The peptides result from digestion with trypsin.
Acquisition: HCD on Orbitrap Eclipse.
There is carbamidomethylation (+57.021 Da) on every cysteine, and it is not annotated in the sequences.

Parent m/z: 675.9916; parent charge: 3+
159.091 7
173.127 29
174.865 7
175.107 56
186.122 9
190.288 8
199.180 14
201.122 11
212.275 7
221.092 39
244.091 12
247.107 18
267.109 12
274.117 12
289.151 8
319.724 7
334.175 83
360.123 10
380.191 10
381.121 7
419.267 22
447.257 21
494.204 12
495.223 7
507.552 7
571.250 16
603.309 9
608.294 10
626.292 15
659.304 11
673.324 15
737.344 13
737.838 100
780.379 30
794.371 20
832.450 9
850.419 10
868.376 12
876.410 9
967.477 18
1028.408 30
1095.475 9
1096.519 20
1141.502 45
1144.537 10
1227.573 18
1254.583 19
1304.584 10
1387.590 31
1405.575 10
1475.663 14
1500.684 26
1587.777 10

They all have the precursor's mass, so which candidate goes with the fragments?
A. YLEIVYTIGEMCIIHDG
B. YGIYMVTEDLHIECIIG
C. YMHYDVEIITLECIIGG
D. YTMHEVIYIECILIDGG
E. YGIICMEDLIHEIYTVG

The peptide is YGIICMEDLIHEIYTVG (E). b and y ions that find a matching peak: 0 for A, 2 for B, 0 for C, 2 for D and 9 for E.

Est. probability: 0.99
Fragment assignments: 175.107 [y2] | 221.092 [b2] | 334.175 [b3] | 380.191 [int(IHE)] | 419.267 [a4] | 447.257 [b4] | 673.324 [b11^2+] | 737.838 [b12^2+] | 794.371 [b13^2+] | 1095.475 [b9] | 1587.777 [b13]